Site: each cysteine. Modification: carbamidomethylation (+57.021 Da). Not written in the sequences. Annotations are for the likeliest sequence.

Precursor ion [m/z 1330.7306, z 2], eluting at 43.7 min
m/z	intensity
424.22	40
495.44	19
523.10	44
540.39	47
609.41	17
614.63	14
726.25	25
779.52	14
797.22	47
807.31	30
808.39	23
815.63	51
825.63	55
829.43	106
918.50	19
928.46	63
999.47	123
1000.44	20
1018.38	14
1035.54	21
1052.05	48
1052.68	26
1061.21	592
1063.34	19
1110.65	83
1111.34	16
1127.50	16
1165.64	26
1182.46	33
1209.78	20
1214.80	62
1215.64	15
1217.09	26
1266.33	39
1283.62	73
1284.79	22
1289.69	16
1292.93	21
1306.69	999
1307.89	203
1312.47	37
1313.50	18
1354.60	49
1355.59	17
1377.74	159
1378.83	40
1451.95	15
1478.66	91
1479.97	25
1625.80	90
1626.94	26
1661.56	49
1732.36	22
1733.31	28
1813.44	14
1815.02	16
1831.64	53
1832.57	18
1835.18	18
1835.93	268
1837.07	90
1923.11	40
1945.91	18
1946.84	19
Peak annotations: y7 at 829.43, y8 +V at 928.46, y9 +A at 999.47, y11 +PI at 1209.78, y12 +P at 1306.69, y13 +A at 1377.74, y14 +T at 1478.66, y15 +F at 1625.80, y17 +PL at 1835.93, y18 +S at 1923.11, y20^2 +PT at 1061.21, y21^2 +V at 1110.65, y23^2 +NV at 1217.09, b6 at 540.39, b9 +PTS at 825.63, b11 +PL at 1035.54, b12 +F at 1182.46, b13 +T at 1283.62, b14 +A at 1354.60, y20-18^2 at 1052.05, b5-17 at 424.22, b6-17 at 523.10, b9-18 at 807.31, b12-17 at 1165.64, a9 at 797.22, y9 iso1 at 1000.44, b13 iso1 at 1284.79, b14 iso1 at 1355.59, y13 iso1 at 1378.83, y15 iso1 at 1626.94, y17 iso1 at 1837.07
Interpretation: GAVNVVPTSPLFTAPPIAVNTNEPVR 99%
Mods: none | Molecular formula: C120H194N32O36 | Calculated mass: 2659.4334 Da | Mass error: +5.0 ppm | Bonds covered: 13 of 25 | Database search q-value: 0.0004 | Protein's organism: Anaerotignum neopropionicum | Observed mass: 2659.447 Da

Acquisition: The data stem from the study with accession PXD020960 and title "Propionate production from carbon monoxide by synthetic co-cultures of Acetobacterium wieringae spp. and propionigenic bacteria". Species listed for the study: Acetobacterium wieringae and Anaerotignum neopropionicum DSM 3847. Conditions of this sample: strain: Acetobacterium wieringae strain JM + Anaerotignum neopropionicum DSM 3847; material: cell pellet; treatment: carbon monoxide with 20 mM acetate; medium: basal medium with 1 mM formate, 0.1 g/L yeast extract, 20 mM acetate, CO/N2/CO2 (50:30:20) headspace; time: day 15; extract: SDS lysate, in-gel trypsin digest; fraction: gel slice 1. Digest: trypsin. Which instrument and fragmentation? LTQ Orbitrap and CID. Fragment masses are of low resolution, good to about 0.5 m/z.